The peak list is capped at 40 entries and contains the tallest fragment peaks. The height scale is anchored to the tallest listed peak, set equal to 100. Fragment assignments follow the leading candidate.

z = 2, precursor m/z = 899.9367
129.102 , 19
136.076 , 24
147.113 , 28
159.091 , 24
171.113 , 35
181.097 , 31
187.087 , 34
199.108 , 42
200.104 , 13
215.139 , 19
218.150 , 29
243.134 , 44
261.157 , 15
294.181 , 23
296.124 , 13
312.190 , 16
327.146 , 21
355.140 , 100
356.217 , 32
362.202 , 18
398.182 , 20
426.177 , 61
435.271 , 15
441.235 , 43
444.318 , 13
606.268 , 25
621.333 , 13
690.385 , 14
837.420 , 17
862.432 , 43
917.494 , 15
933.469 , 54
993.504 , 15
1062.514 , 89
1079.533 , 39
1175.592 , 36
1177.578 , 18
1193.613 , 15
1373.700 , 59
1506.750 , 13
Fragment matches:
147.113: y1
218.150: y2
444.318: y4
690.385: y6
862.432: y8
933.469: y9
1062.514: y10
1175.592: y11
1373.700: y13
355.140: b3
426.177: b4
129.102: y1-H2O
606.268: b6-H2O
327.146: a3
398.182: a4
171.113: internal PT-CO
181.097: internal PT-H2O
199.108: internal PT
215.139: internal TI
243.134: internal IE
294.181: internal PTI-H2O
312.190: internal PTI
441.235: internal PTIE
159.091: imm. W
First choice: [Gln->pyro-Glu]-QGWAPTIEAGDMDLLAK, near certain
Modifications: cyclisation to pyroglutamate on the N-terminus; Chemical formula: C80H123N19O26S; Mass error: -1.0 ppm; Matched intensity: 74%; Bond coverage: 10 of 16; Protein: Aryl-phospho-beta-D-glucosidase BglC (bglC, P42403); Observed mass: 1797.859 Da; Stretches of unproven order: Q1-W3, P5-T6, G10-D11, M12-D13

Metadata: The sample was sourced from Bacillus subtilis subsp. subtilis str. 168. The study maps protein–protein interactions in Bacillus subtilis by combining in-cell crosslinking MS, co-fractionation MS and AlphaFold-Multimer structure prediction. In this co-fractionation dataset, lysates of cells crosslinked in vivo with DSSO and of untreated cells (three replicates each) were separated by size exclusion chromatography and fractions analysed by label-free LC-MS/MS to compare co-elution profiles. Experimental condition: strain: 168. The enzyme used for digestion was trypsin. The mass spectrometer used for acquisition was Q Exactive.